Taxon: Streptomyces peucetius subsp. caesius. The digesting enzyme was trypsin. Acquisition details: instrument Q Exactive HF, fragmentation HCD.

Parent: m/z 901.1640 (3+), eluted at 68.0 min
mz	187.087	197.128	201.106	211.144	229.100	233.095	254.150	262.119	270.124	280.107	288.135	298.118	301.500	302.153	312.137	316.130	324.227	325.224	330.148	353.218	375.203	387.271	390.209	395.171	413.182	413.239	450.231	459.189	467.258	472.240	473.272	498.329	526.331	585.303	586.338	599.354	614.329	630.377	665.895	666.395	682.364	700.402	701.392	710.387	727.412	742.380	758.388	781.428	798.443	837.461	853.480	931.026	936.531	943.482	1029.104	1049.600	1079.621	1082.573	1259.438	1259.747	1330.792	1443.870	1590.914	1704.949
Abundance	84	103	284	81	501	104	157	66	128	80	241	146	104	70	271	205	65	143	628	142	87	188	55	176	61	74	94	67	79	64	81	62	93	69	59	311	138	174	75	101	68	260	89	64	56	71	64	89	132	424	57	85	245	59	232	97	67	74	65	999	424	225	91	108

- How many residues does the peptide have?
  24 residues.

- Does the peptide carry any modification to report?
  No, there is none to report.

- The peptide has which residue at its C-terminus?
  R = arginine.

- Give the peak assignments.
  1259.747  y11
330.148  int PMT
229.100  int PM
1330.792  y12
837.461  y7
599.354  y5
201.106  int PM-CO
312.137  int PMT-H2O
700.402  y6
936.531  y8
288.135  a2
1029.104  y19 2+
1443.870  y13
316.130  b2
387.271  y3
395.171  b3-H2O
630.377  y11 2+
254.150  int PVG
298.118  b2-H2O
353.218  int PVGV
614.329  int PVGVNF
1704.949  y15
233.095  int MT
197.128  int PV
666.395  y12 2+ iso1
1049.600  y9
1590.914  y14
375.203  int NFL
931.026  y17 2+
211.144  int PL
467.258  int PVGVN
665.895  y12 2+
1079.621  y20 2+
262.119  int NF
324.227  int PLL
413.182  b3

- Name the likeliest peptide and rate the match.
  EWPMTPVGVNFLAPLLVHTPDVIR (strong)

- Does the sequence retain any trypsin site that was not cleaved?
  Missed sites: 0.

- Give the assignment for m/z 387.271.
  Identity of m/z 387.271: y3 - the last 3 residues (VIR), charge 1+.

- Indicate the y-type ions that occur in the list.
  y3, y5, y6, y7, y8, y9, y11, y12, y13, y14, y15, y17, y19 and y20.

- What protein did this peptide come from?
  PrgI family protein (OGH68_17170, A0ABY6I874), residues 374 to 397.